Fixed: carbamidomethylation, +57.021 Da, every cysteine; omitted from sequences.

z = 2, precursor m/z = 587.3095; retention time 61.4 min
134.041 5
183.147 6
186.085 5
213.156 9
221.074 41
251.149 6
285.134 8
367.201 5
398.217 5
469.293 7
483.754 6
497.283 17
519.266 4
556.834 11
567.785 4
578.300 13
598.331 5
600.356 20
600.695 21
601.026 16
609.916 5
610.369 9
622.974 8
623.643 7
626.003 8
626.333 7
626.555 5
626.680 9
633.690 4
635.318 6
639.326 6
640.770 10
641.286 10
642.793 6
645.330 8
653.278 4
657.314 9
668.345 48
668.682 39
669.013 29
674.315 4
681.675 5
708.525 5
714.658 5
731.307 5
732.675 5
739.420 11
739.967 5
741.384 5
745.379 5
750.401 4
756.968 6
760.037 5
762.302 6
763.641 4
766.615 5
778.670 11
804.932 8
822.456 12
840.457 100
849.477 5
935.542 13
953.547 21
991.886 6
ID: VLFHIETLSD
How sure: 99%
Molecular formula: C54H84N12O17 | Precursor mass error: -2.8 ppm | Cleavages seen: 6 of 9 | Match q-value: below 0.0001 | Taxon: Cuniculiplasma divulgatum
Peak labels: 221.074 [y2] | 213.156 [b2] | 497.283 [b4] | 610.369 [b5] | 739.420 [b6] | 840.457 [b7] | 953.547 [b8] | 822.456 [b7-H2O] | 935.542 [b8-H2O] | 469.293 [a4] | 578.300 [prec-H2O^2] | 398.217 [LFH internal]

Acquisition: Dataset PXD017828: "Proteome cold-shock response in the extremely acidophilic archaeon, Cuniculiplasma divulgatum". The origin of the sample is Cuniculiplasma divulgatum. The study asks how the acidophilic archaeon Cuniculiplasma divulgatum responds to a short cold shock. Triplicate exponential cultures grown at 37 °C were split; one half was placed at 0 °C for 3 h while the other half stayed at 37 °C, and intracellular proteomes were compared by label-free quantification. Proteolysis was carried out with trypsin.